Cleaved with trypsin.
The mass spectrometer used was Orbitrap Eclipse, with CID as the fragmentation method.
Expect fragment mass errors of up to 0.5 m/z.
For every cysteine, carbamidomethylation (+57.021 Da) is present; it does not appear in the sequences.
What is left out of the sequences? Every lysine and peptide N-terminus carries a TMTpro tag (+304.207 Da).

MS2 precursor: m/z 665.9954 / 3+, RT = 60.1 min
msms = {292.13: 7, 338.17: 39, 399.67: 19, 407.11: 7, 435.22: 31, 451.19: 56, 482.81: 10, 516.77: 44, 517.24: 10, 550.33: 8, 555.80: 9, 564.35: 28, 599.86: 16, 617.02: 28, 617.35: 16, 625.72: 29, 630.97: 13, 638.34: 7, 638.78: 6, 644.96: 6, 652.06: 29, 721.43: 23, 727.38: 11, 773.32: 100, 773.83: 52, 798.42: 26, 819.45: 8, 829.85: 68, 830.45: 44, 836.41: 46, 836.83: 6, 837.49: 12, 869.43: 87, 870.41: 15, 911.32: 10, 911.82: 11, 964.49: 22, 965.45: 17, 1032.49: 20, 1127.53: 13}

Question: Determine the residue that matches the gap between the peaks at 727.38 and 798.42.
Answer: Observed 71.04, residue mass 71.04, matched to alanine (A).

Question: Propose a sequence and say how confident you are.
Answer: GSDYAAYQDGNVIYR - 0.99

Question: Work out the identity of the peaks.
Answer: y2 at 338.17 | b5^2+ at 399.67 | b6^2+ at 435.22 | y3 at 451.19 | y8^2+ at 482.81 | b7^2+ at 516.77 | y4 at 550.33 | b3 or y9^2+ at 564.35 | y10^2+ at 599.86 | b9^2+ at 638.34 | y6 at 721.43 | b4 at 727.38 | b12^2+ at 773.32 | b5 at 798.42 | y7-NH3 at 819.45 | b13^2+ at 829.85 | y7 at 836.41 | b6 at 869.43 | b6 M+1 at 870.41 | b14^2+ at 911.82 | y8 at 964.49 | y8 M+1 at 965.45 | b7 at 1032.49 | y9 at 1127.53

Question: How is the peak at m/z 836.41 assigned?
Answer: Ion y7 is the peak at m/z 836.41: the last 7 residues (DGNVIYR), charge 1+.